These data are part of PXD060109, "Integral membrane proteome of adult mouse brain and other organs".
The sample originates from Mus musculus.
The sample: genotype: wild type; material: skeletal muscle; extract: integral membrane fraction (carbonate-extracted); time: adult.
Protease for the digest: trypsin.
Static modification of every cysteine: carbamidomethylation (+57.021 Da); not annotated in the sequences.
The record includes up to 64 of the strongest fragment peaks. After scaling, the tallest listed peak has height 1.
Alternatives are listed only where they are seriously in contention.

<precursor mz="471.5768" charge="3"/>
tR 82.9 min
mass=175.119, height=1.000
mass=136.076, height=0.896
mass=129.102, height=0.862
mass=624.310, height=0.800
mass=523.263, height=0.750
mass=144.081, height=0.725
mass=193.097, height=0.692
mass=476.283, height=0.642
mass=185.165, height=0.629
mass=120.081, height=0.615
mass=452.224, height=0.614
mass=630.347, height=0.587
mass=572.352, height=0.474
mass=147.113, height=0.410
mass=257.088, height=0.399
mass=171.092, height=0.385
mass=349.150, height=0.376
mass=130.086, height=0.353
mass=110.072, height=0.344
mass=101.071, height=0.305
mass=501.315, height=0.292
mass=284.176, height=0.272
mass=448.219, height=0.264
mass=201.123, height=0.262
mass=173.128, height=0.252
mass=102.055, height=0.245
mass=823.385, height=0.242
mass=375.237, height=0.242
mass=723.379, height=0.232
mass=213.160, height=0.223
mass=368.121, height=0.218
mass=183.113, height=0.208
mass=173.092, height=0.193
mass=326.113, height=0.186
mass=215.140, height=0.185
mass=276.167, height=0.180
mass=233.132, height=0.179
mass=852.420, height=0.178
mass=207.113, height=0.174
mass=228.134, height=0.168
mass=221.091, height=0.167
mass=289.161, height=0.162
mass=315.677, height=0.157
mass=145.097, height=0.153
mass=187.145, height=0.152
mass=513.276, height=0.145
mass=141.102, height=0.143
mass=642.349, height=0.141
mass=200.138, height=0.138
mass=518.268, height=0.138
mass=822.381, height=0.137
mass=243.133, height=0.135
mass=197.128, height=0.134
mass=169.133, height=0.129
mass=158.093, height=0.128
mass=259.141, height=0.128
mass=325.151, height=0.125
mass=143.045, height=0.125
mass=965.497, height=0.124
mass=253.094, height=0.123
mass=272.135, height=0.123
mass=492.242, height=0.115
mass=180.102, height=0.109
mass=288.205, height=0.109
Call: GYQVIEVTAYNR (99%)
Molecular formula: C63H97N17O20
Mass error: -0.7 ppm
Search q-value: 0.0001
Taxon: Mus musculus
Interpreted peaks:
| m/z | ion |
|---|---|
| 175.119 | y1 |
| 289.161 | y2 |
| 452.224 | y3 |
| 523.263 | y4 |
| 624.310 | y5 |
| 723.379 | y6 |
| 852.420 | y7 |
| 965.497 | y8 |
| 221.091 | b2 |
| 349.150 | b3 |
| 448.219 | b4 |
| 158.093 | y1-NH3 |
| 272.135 | y2-NH3 |
| 193.097 | a2 |
| 101.071 | immonium Q |
| 102.055 | immonium E |
| 136.076 | immonium Y |